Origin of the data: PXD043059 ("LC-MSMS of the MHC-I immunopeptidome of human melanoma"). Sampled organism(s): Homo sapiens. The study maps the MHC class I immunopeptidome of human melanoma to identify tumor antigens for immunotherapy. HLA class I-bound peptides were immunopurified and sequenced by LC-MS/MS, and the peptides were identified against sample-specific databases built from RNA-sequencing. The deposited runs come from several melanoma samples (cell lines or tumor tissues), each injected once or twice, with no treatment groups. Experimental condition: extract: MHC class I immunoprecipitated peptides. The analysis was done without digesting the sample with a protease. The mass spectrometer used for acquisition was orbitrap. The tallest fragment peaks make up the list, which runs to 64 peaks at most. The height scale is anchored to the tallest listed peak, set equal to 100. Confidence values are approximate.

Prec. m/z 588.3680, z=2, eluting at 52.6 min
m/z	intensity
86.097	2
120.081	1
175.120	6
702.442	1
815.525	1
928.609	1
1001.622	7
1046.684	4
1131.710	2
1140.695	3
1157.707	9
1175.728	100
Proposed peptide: ETIIRIFKR
Confidence in the match: 90%
Runners-up: none found
Mods: none
Chemical formula: C54H94N16O13
Monoisotopic mass: 1174.7186 Da
Intensity explained: 90%
Cleavages seen: 2 of 8
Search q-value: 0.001
Observed mass: 1174.721 Da
Assignments: 1175.728 parent; 1001.622 b8; 175.120 y1; 1046.684 y8; 86.097 L/I immonium; 120.081 F immonium; 815.525 y6-NH3; 928.609 y7-NH3; 702.442 y5-NH3